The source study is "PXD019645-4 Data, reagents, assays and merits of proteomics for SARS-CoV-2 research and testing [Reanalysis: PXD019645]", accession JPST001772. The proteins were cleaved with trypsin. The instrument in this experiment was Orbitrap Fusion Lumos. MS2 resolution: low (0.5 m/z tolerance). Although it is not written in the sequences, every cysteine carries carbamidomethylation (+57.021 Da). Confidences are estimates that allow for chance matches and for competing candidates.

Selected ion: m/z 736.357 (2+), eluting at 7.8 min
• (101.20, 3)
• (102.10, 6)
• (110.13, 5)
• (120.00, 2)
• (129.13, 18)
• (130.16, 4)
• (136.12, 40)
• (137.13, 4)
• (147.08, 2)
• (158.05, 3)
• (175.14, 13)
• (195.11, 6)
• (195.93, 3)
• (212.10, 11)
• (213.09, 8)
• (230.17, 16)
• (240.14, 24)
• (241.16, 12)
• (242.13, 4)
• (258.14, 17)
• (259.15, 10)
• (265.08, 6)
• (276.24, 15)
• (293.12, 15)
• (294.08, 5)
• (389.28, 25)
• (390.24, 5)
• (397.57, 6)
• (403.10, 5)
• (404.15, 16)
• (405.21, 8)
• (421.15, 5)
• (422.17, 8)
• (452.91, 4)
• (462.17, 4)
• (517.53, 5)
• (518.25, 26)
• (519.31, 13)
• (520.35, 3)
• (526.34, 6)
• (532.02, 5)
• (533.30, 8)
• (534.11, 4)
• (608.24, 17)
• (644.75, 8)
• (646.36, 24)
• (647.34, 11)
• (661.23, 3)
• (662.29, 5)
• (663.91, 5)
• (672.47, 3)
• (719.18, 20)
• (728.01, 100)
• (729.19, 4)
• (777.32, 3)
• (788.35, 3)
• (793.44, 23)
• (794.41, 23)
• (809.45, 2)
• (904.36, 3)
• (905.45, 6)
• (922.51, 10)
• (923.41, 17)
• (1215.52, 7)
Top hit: QEYEEFKELTR (99%)
PTMs: none
Elemental formula: C65H98N16O23
Backbone bonds with an ion: 10 of 10
Neutral mass: 1470.699 Da
Residues the ladder does not order: none
Peak labels:
- Y immonium, 136.12
- y4, 518.25
- y3, 389.28
- b2-18, 240.14
- y5, 646.36
- y6, 793.44
- b2, 258.14
- a2, 230.17
- b3-17, 404.15
- y2, 276.24
- y1, 175.14
- y5 iso1, 647.34
- y7, 922.51
- b4-17, 533.30
- y8^2, 526.34
- y7-17, 905.45
- y3 iso1, 390.24
- b3, 421.15
- b3-18, 403.10
- b5-17, 662.29
- a1, 101.20
- y10^2, 672.47
- b5-18, 661.23
- y1-17, 158.05
- b6-17, 809.45
- F immonium, 120.00